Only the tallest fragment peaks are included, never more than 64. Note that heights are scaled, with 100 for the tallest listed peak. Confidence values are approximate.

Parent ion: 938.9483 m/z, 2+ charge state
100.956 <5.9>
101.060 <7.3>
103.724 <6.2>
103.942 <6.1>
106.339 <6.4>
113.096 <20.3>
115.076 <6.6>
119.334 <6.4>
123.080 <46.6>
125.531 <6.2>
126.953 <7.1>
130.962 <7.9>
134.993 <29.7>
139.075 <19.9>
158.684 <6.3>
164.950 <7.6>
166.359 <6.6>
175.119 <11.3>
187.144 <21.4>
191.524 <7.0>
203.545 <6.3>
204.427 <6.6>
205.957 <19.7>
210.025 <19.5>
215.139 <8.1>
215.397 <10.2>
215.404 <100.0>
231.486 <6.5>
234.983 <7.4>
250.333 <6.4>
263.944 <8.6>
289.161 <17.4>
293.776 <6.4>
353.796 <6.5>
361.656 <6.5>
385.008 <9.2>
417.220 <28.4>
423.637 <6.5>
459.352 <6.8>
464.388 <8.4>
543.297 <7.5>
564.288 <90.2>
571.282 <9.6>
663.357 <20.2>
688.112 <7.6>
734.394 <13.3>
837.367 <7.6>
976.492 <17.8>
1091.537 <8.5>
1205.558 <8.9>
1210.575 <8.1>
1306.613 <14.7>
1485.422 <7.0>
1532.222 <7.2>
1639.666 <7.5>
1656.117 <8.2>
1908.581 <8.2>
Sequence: TLNNQTDNNQAVFQNR (confidence 99%)
Chemical formula: C76H121N27O29
Calculated monoisotopic mass: 1875.8824 Da
Mass error: -0.2 ppm
Bonds covered: 10 of 15
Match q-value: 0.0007
Protein match: Slr1841 protein (slr1841, P73409)
Position in protein: 189-204
Species: Synechocystis sp.
Neutral mass: 1875.882 Da
Order not fixed by the main ion series: T1-L2, N3-Q5, D7-N8, N9-Q10
Explained peaks: 175.119 = y1 | 187.144 = a2 | 215.139 = b2 | 289.161 = y2 | 417.220 = y3 | 564.288 = y4 | 571.282 = b5 | 663.357 = y5 | 734.394 = y6 | 976.492 = y8 | 1205.558 = y10 | 1306.613 = y11

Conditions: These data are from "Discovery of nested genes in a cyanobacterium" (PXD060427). The sample was taken from Synechocystis sp. PCC 6803. The sample: strain: PCC 6803 wild type; material: cells; genotype: wild type carrying rhamnose-inducible FLAG-tagged protein plasmid; medium: CD medium, high-density cultivation; time: 24 h after rhamnose induction; extract: anti-FLAG co-immunoprecipitation eluate. The sample was digested using trypsin. The peptides were measured on Q Exactive HF. The software merged each recognised isotope cluster into one peak at charge 1.